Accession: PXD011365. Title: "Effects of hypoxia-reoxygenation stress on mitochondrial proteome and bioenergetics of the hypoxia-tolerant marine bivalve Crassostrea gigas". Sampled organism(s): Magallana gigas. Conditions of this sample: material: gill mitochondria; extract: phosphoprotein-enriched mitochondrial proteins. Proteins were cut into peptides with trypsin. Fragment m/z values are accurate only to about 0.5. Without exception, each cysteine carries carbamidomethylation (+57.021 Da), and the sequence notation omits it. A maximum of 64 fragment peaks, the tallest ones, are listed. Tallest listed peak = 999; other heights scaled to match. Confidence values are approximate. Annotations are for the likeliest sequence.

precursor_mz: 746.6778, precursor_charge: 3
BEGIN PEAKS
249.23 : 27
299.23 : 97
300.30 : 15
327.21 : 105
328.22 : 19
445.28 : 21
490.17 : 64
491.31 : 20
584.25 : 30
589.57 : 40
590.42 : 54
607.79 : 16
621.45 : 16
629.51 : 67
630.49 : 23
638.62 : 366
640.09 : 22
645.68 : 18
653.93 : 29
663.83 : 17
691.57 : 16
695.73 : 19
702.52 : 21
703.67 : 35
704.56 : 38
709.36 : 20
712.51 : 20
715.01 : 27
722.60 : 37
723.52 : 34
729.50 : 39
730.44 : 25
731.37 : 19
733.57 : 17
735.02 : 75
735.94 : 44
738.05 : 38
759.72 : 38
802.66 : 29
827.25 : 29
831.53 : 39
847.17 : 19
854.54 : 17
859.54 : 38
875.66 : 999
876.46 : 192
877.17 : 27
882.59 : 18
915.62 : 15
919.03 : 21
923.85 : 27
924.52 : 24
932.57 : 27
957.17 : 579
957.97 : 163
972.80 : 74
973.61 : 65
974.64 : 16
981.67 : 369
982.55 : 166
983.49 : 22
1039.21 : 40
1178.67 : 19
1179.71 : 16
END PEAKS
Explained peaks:
589.57: y5
702.52: y6 +L
831.53: y7 +E
932.57: y8 +T
629.51: y11(2+) +PNN
859.54: y15(2+)
653.93: b11(2+)
704.56: b12(2+) +T
981.67: b8 or y17(2+)
Top candidate: YIDECKGDPNNTELDLVDK
Confidence in the match: secure
Modified residues: only the fixed ones | Chemical formula: C94H148N24O37S | Precursor mass error: -1.9 ppm | Intensity explained: 14% | Residues whose order the peaks leave open: Y1-E4, C5-D8, P9-N11, D15-K19